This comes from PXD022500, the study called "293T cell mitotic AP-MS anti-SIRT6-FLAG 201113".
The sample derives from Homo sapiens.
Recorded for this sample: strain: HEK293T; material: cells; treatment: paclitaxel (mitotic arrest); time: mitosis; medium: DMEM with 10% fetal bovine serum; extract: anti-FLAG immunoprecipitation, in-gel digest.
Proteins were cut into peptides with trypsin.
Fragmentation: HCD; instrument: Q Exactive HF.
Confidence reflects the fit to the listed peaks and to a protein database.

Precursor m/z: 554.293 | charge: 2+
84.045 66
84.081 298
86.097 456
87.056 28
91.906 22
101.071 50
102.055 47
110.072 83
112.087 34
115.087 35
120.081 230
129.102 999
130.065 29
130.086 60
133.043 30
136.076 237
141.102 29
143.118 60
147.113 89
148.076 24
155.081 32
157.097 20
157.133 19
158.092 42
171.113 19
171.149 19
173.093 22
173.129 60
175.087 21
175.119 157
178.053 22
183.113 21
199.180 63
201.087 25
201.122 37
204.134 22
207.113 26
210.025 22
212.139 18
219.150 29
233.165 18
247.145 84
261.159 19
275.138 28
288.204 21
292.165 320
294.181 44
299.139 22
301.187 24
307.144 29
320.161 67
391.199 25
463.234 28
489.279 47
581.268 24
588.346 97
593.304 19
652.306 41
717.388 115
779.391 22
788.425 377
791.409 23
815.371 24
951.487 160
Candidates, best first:
1. [Carbamidomethyl]-VYAEVNSLR (0.85)
2. something unlisted (0.15)
Modifications: carbamidomethylation on the N-terminus
Molecular formula: C48H78N14O16
Theoretical neutral mass: 1106.5720 Da
Backbone bonds with an ion: 7 of 8
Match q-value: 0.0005
Source protein: Casein kinase II subunit alpha' (CSNK2A2, P19784)
Organism: Homo sapiens
Neutral mass: 1106.571 Da
Order not fixed by the main ion series: N6-S7
Ion assignments: 84.045 -> immonium E-H2O, 86.097 -> immonium L/I, 87.056 -> immonium N, 102.055 -> immonium E, 112.087 -> immonium R-NH3, 129.102 -> a1, 136.076 -> immonium Y, 157.097 -> b1, 158.092 -> y1-NH3, 173.093 -> int AE-CO, 173.129 -> int SL-CO, 175.119 -> y1, 183.113 -> int SL-H2O, 201.087 -> int AE, 201.122 -> int SL, 288.204 -> y2, 292.165 -> a2, 320.161 -> b2, 391.199 -> b3, 489.279 -> y4, 588.346 -> y5, 717.388 -> y6, 788.425 -> y7, 951.487 -> y8